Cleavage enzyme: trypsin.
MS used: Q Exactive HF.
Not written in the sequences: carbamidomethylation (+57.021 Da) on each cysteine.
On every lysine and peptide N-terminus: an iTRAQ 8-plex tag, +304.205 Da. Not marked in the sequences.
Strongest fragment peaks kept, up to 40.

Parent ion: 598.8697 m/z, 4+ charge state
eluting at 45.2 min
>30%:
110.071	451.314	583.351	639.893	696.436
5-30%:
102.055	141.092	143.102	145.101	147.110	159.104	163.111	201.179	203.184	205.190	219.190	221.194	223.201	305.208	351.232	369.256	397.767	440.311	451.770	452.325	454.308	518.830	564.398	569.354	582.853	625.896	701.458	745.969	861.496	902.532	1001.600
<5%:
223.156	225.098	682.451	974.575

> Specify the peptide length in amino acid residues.
Peptide length = 14 residues.

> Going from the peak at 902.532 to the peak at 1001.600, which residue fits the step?
Spacing 99.068 -> valine (V), residue mass 99.068.

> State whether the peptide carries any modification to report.
None.

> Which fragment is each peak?
451.314 -> y1 | 564.398 -> y2 | 701.458 -> y3 | 351.232 -> y3²⁺ | 902.532 -> y6 | 451.770 -> y6²⁺ | 1001.600 -> y7 | 369.256 -> b1²⁺ | 397.767 -> b2²⁺ | 454.308 -> b3²⁺ | 518.830 -> b4²⁺ | 583.351 -> b5²⁺ | 639.893 -> b6²⁺ | 696.436 -> b7²⁺ | 745.969 -> b8²⁺ | 225.098 -> SH internal | 102.055 -> imm E | 110.071 -> imm H | 305.208 -> intact tag

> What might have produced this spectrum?
KGLEELLVGGSHLK
ID confidence: firm, 99%
Also possible: nothing close